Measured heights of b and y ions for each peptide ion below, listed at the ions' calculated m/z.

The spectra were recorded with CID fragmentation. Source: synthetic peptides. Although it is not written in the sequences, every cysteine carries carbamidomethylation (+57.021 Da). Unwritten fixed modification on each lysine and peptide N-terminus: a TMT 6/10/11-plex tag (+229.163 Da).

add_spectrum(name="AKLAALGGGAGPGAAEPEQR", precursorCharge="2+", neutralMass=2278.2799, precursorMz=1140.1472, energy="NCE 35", mz_array=[1979.087, 1977.117, 1751.022, 1621.829, 1550.942, 1508.745, 1479.905, 1437.708, 1422.883, 1366.671, 1325.831, 1268.809, 1253.587, 1197.772, 1196.565, 1140.750, 1083.729, 1082.522, 1053.091, 1026.708, 1011.485, 990.047, 989.062, 954.464, 924.541, 913.624, 876.014, 857.411, 842.586, 811.493, 800.390, 775.975, 771.549, 740.456, 729.353, 711.945, 663.419, 658.315, 634.908, 570.276, 529.273, 432.220], intensity_array=[10, 17, 80, 45, 17, 43, 11, 49, 2, 45, 39, 50, 100, 32, 28, 4, 30, 20, 15, 75, 40, 30, 6, 24, 2, 82, 14, 5, 63, 4, 15, 6, 49, 5, 14, 2, 9, 61, 4, 1, 83, 1], ion=["y19", "b18", "b16", "y18", "b14", "y17", "b13", "y16", "b12", "y15", "b11", "b10", "y14", "b9", "y13", "b8", "b7", "y11", "b19++", "b6", "y10", "y19++", "b18++", "y9", "b17++", "b5", "b16++", "y8", "b4", "b15++", "y7", "b14++", "b3", "b13++", "y6", "b12++", "b11++", "y5", "b10++", "y12++", "y4", "y3"])

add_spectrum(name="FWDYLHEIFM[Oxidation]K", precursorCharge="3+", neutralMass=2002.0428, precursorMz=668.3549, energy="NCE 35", mz_array=[1091.551, 1049.565, 954.492, 912.506, 841.408, 814.394, 783.464, 740.877, 720.873, 678.345, 610.801, 581.828, 546.279, 525.286, 523.311, 377.239, 376.276, 335.693], intensity_array=[2, 1, 19, 9, 4, 8, 15, 11, 2, 15, 100, 1, 22, 14, 10, 2, 10, 2], ion=["b6", "y6", "b5", "y5", "b4", "b10++", "y4", "b9++", "y9++", "b3", "b7++", "y7++", "b6++", "y6++", "y2", "b1", "y1", "y3++"])

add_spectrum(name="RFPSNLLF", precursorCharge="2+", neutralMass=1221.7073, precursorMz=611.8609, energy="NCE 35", mz_array=[1057.636, 944.552, 837.451, 831.467, 690.382, 593.329, 533.340, 529.321, 506.297, 472.779, 416.237, 386.271, 359.216, 279.170], intensity_array=[3, 14, 2, 5, 2, 2, 3, 100, 3, 62, 25, 4, 1, 3], ion=["b7", "b6", "y7", "b5", "y6", "y5", "b2", "b7++", "y4", "b6++", "b5++", "b1", "b4++", "y2"])

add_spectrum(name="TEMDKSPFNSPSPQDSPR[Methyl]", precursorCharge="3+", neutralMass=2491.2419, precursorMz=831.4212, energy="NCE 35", mz_array=[1595.814, 1508.782, 1429.671, 1394.739, 1342.639, 1245.586, 1152.565, 1150.618, 1104.038, 1098.517, 1081.523, 1063.586, 1060.522, 1017.002, 1003.009, 984.474, 951.481, 897.442, 893.968, 890.453, 846.937, 800.390, 798.411, 754.895, 715.339, 713.358, 706.328, 697.873, 671.823, 591.301, 575.813, 532.297, 488.246, 460.260, 373.219, 357.182, 331.218, 286.187], intensity_array=[2, 5, 3, 3, 15, 2, 4, 13, 12, 13, 12, 5, 100, 12, 9, 16, 4, 38, 85, 23, 5, 8, 49, 46, 1, 12, 61, 18, 3, 3, 18, 11, 1, 7, 39, 1, 3, 3], ion=["b10", "b9", "y13", "b8", "y12", "y11", "b17++", "b6", "b16++", "y10", "y17++", "b5", "b15++", "y16++", "b14++", "y9", "y15++", "y8", "y14++", "b12++", "b11++", "y7", "b10++", "b9++", "y13++", "y6", "b4", "b8++", "y12++", "b3", "b6++", "b5++", "y4", "b2", "y3", "y6++", "b1", "y2"])

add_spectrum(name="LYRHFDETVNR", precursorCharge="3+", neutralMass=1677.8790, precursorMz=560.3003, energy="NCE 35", mz_array=[1017.475, 946.546, 880.416, 752.891, 733.348, 695.869, 668.823, 662.419, 646.335, 618.321, 595.811, 587.292, 531.290, 509.241, 506.318, 489.278, 473.777, 440.712, 400.242, 388.230, 343.254, 331.713, 289.162, 175.119], intensity_array=[9, 2, 15, 82, 17, 23, 6, 8, 22, 58, 14, 5, 100, 14, 11, 16, 11, 3, 6, 5, 7, 11, 3, 9], ion=["y8", "b5", "y7", "b10++", "y6", "b9++", "y10++", "b3", "b8++", "y5", "b7++", "y9++", "b6++", "y8++", "b2", "y4", "b5++", "y7++", "b4++", "y3", "b1", "b3++", "y2", "y1"])

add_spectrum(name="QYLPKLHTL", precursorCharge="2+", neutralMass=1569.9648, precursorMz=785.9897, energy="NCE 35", mz_array=[1213.751, 1201.771, 1088.687, 1050.687, 937.603, 840.550, 731.429, 720.442, 669.919, 634.376, 607.379, 601.389, 544.847, 525.847, 521.292, 370.208, 358.229], intensity_array=[22, 11, 7, 18, 78, 3, 3, 53, 100, 60, 4, 19, 13, 3, 37, 4, 25], ion=["y8", "b6", "b5", "y7", "y6", "y5", "b4", "b8++", "b7++", "b3", "y8++", "b6++", "b5++", "y7++", "b2", "y3", "b1"])

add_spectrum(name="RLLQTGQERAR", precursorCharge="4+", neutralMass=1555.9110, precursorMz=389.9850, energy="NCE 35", mz_array=[691.907, 656.388, 612.439, 586.331, 578.338, 531.300, 529.789, 513.817, 473.247, 461.607, 449.787, 437.928, 421.276, 409.217, 402.257, 370.753, 358.694, 353.528, 330.183, 306.723, 273.147, 266.154, 250.181, 246.156, 239.465, 201.632, 193.639, 175.119], intensity_array=[2, 1, 3, 10, 20, 4, 16, 100, 44, 21, 53, 54, 17, 67, 3, 56, 29, 3, 5, 19, 2, 21, 5, 24, 4, 31, 16, 27], ion=["b10++", "b9++", "b3", "y10++", "b8++", "y4", "y9++", "b7++", "y8++", "b10+++", "b6++", "b9+++", "b5++", "y7++", "y3", "b4++", "y6++", "y9+++", "y5++", "b3++", "y7+++", "y4++", "b2++", "y2", "y6+++", "y3++", "b1++", "y1"])

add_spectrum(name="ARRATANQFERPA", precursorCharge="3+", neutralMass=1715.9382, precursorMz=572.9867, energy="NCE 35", mz_array=[1104.543, 1033.506, 932.458, 861.421, 785.494, 765.926, 747.378, 708.876, 687.876, 684.447, 630.826, 623.354, 619.320, 613.410, 552.775, 549.820, 517.257, 485.791, 472.251, 457.308, 428.769, 393.251, 343.209, 307.208, 301.207, 187.108], intensity_array=[2, 1, 2, 2, 1, 3, 3, 1, 22, 1, 6, 8, 6, 1, 33, 100, 7, 7, 4, 4, 3, 1, 10, 3, 1, 6], ion=["y10", "y9", "y8", "y7", "b5", "b11++", "y6", "y12++", "b10++", "b4", "y11++", "b9++", "y5", "b3", "y10++", "b8++", "y9++", "b7++", "y4", "b2", "b6++", "b5++", "y3", "b3++", "b1", "y2"])

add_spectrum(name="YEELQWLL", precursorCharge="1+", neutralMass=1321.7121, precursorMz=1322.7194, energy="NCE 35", mz_array=[1191.625, 1078.541, 892.461, 764.403, 651.319, 522.276, 393.234], intensity_array=[100, 94, 91, 28, 27, 10, 2], ion=["b7", "b6", "b5", "b4", "b3", "b2", "b1"])

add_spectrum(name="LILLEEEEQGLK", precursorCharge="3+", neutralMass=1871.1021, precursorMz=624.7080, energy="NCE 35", mz_array=[1198.677, 1069.634, 940.592, 811.549, 803.482, 682.506, 674.440, 569.422, 546.381, 531.287, 489.360, 466.766, 456.338, 402.245, 376.276, 343.254, 337.724], intensity_array=[5, 12, 15, 24, 5, 20, 17, 12, 73, 3, 36, 3, 5, 5, 100, 2, 5], ion=["b8", "b7", "b6", "b5", "y5", "b4", "y4", "b3", "y3", "y7++", "y2", "y6++", "b2", "y5++", "y1", "b1", "y4++"])

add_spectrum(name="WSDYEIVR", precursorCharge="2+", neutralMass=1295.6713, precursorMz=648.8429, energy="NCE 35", mz_array=[1122.567, 1023.498, 910.414, 881.436, 794.404, 781.372, 679.377, 618.308, 516.314, 503.282, 416.250, 387.271, 274.187], intensity_array=[14, 19, 35, 13, 3, 6, 80, 100, 2, 4, 8, 18, 1], ion=["b7", "b6", "b5", "y7", "y6", "b4", "y5", "b3", "y4", "b2", "b1", "y3", "y2"])